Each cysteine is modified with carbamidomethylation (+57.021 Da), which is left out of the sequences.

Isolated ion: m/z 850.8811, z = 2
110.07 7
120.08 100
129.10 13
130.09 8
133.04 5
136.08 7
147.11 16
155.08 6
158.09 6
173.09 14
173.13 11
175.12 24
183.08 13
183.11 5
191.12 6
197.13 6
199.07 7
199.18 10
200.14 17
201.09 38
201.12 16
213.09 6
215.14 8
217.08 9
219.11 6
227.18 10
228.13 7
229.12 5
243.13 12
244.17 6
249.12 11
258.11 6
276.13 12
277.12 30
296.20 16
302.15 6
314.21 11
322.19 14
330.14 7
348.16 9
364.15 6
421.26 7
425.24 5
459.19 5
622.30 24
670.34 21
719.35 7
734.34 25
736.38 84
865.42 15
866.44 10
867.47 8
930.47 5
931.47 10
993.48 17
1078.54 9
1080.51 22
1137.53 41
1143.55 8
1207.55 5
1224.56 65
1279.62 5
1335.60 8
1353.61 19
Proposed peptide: EAFESGSQEPW(+31.99)VFR
Certainty: 90%
Modified residues: dioxidation on W11 | Molecular formula: C76H105N19O26 | Calculated monoisotopic mass: 1699.7478 Da | Precursor mass error: -0.1 ppm | Explained intensity: 65% | Bonds covered: 11 of 13
Explained peaks: 120.08 = immonium F, 158.09 = y1-17, 173.09 = a2, 175.12 = y1, 183.08 = b2-18, 191.12 = int. AF-28, 199.07 = int. ES-18, 201.09 = b2, 217.08 = int. ES, 219.11 = int. AF, 249.12 = int. FE-28, 258.11 = int. QE, 277.12 = int. FE, 322.19 = y2, 330.14 = b3-18, 348.16 = b3, 364.15 = int. FES, 421.26 = y3, 459.19 = b4-18, 622.30 = y4-17, 719.35 = y5-17, 736.38 = y5, 865.42 = y6, 993.48 = y7, 1080.51 = y8, 1137.53 = y9, 1224.56 = y10, 1335.60 = y11-18, 1353.61 = y11

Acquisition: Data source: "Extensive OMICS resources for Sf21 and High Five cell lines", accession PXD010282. Organisms in this study: Spodoptera frugiperda and Trichoplusia ni. Sample conditions: strain: Sf21; material: cells; extract: tryptic peptides, high pH reversed-phase prefractionated; method: MaxQuant Andromeda peak list, HCD FTMS. The protein sample was treated with trypsin for digestion. Charge deconvolution was applied to those fragments whose charge was readable.